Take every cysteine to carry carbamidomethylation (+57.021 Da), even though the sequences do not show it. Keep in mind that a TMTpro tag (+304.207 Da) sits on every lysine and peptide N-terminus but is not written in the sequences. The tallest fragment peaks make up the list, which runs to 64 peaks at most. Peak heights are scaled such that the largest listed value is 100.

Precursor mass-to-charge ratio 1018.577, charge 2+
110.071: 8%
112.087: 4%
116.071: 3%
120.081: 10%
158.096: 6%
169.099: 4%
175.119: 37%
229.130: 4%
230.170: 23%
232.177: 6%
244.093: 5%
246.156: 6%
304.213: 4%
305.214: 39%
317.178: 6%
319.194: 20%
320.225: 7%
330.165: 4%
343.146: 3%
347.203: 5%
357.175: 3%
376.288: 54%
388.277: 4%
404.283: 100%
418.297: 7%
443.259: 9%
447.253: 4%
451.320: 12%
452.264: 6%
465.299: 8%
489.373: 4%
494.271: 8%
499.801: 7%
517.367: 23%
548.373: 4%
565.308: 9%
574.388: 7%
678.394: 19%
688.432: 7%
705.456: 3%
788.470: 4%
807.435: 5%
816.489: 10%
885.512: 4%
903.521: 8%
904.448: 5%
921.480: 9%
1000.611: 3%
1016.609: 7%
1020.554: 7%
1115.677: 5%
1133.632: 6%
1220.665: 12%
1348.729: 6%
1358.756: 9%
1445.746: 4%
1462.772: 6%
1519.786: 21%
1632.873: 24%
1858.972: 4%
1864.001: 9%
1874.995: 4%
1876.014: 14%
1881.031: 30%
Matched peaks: 112.087: imm. R-NH3, 120.081: imm. F, 175.119: y1+, 229.130: y2-NH3+, 244.093: internal-NE, 246.156: y2+, 305.214: cleaved tag, 347.203: y3+, 357.175: internal-NEL, 376.288: a1+, 404.283: b1+, 489.373: a2+, 494.271: y4+, 517.367: b2+, 565.308: y5+, 574.388: b3+, 678.394: y6+, 688.432: b4+, 807.435: y7+, 816.489: b5+, 885.512: b6-H2O+, 903.521: b6+, 904.448: y8-NH3+, 921.480: y8+, 1016.609: b7+, 1020.554: y9+, 1115.677: b8+, 1133.632: y10+, 1220.665: y11+, 1348.729: y12+, 1358.756: b10+, 1445.746: y13-NH3+, 1462.772: y13+, 1519.786: y14+, 1632.873: y15+
Suggested sequence: VIGNQSLVNELAFTAR
ID confidence: 0.99
Formula: C84[13C]7H151N23[15N]2O27
Calculated monoisotopic mass: 2035.1387 Da
Intensity explained: 69%
Bonds covered: 15 of 15
Protein: Delta(3,5)-Delta(2,4)-dienoyl-CoA isomerase, mitochondrial (ECH1, Q13011)
Position in protein: 215-230
Protein's organism: Homo sapiens
Precursor neutral mass: 2035.139 Da

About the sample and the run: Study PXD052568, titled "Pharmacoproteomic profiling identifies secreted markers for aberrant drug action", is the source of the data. This one is from Homo sapiens. The digest was prepared with trypsin.